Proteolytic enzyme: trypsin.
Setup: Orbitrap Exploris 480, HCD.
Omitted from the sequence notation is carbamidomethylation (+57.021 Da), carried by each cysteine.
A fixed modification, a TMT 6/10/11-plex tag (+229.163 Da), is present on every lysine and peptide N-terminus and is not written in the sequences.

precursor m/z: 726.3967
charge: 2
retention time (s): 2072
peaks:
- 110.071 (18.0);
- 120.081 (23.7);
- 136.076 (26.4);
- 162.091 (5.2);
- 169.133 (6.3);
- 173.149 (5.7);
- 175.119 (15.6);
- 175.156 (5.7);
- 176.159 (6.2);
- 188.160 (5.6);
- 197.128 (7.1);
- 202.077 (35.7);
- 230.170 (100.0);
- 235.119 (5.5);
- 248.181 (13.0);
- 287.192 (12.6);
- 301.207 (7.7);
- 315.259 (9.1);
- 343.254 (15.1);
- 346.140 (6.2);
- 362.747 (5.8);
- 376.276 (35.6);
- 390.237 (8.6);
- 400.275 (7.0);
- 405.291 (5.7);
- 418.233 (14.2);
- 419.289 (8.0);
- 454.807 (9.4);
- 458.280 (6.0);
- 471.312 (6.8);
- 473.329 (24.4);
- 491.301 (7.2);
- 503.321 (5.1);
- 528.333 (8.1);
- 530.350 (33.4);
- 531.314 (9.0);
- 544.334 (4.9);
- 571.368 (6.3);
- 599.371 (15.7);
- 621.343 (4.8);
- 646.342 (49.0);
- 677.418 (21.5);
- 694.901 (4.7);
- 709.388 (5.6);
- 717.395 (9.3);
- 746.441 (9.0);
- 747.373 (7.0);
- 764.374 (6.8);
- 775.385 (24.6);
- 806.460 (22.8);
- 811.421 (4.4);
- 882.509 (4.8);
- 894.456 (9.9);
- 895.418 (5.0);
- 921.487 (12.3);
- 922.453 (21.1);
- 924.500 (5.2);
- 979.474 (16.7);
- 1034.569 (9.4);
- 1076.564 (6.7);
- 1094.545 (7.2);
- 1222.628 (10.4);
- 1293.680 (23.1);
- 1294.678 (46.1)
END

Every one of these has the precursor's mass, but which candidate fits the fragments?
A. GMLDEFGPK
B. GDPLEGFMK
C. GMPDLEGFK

Answer A: GMLDEFGPK.

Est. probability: 0.90
Assignments:
mz,ion
120.081,imm F
230.170,cleaved tag
287.192,b1
376.276,y1
390.237,a2
418.233,b2
473.329,y2
503.321,a3
530.350,y3
531.314,b3
646.342,b4
677.418,y4
717.395,p-H2O 2+
775.385,b5
806.460,y5
894.456,a6
921.487,y6
922.453,b6
979.474,b7
1034.569,y7